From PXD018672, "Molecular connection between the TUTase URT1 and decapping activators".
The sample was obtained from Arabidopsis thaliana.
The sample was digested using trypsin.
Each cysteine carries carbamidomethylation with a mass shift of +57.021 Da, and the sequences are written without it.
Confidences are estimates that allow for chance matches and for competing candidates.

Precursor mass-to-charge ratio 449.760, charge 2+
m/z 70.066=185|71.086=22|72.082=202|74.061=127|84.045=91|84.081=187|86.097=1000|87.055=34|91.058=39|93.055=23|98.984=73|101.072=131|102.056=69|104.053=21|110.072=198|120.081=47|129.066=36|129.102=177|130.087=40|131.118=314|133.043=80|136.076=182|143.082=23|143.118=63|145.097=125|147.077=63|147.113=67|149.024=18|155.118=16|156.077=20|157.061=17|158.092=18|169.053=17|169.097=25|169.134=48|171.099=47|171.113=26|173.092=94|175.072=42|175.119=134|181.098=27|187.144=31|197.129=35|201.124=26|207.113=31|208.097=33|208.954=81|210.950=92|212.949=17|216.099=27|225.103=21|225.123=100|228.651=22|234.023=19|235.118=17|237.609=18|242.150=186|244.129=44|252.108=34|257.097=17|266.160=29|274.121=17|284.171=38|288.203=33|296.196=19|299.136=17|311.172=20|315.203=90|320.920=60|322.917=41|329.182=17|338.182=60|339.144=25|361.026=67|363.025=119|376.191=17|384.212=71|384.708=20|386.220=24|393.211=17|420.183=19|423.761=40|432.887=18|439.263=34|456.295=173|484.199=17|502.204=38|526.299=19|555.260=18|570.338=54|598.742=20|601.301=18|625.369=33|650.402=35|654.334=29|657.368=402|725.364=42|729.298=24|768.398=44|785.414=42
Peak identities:
| m/z | ion |
|---|---|
| 175.119 | y1 +R |
| 288.203 | y2 +L |
| 456.295 | y4 +PA |
| 228.651 | y4^2 |
| 570.338 | y5 +N |
| 657.368 | y6 +S |
| 393.211 | y7^2 +Q |
| 242.150 | b2 +LQ |
| 329.182 | b3 +S |
| 158.092 | y1-NH3 |
| 439.263 | y4-NH3 |
| 768.398 | y7-NH3 |
| 384.212 | y7-H2O^2 |
| 384.708 | y7-NH3^2 |
| 225.123 | b2-NH3 |
| 311.172 | b3-H2O |
| 299.136 | int(SNP) |
| 70.066 | P immonium |
| 84.045 | Q-NH3 immonium |
| 86.097 | L/I immonium |
| 87.055 | N immonium |
| 101.072 | Q immonium |
Peptide call: LQSNPALR (confidence 0.99)
Elemental formula: C38H67N13O12; Bonds covered: 6 of 7; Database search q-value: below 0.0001; From protein: 1-deoxy-D-xylulose-5-phosphate synthase, chloroplastic (DXS, Q38854); Location: 274-281; Protein's organism: Arabidopsis thaliana; Observed mass: 897.505 Da; Order not fixed by the main ion series: P5-A6